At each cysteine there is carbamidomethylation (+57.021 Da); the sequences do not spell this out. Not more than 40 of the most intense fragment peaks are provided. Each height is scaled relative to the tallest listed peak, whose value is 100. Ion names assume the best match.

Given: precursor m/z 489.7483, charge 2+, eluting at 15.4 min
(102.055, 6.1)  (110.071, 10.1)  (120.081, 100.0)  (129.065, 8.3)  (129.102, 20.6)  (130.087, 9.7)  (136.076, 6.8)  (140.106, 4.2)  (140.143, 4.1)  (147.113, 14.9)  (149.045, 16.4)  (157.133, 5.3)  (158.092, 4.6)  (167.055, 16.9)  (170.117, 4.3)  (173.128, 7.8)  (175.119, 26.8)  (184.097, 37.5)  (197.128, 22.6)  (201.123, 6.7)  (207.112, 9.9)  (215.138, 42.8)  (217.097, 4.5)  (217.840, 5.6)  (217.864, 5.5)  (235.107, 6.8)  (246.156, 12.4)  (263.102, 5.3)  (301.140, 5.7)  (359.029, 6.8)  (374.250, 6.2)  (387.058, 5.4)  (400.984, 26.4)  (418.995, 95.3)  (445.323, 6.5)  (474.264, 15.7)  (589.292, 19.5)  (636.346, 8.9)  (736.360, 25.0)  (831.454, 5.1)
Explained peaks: 175.119 [y1] | 246.156 [y2] | 474.264 [y3] | 589.292 [y4] | 736.360 [y5] | 158.092 [y1-NH3] | 102.055 [a1] | 215.138 [a2] | 120.081 [immonium F]
First choice: EIFDK[Succinyl]AR [confident, 99%]
Molecular formula: C43H67N11O15 | Calculated mass: 977.4818 Da | Bond coverage: 5 of 6 | From protein: Transitional endoplasmic reticulum ATPase (Vcp, Q01853) | Residues: 561-567 | Protein's organism: Mus musculus | Neutral mass: 977.482 Da | Order not fixed by the main ion series: E1-I2

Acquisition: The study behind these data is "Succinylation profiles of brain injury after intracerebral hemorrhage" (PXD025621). Organism: Mus musculus. Enzyme used for proteolysis: trypsin. Instrument = Q Exactive HF; fragmentation = HCD.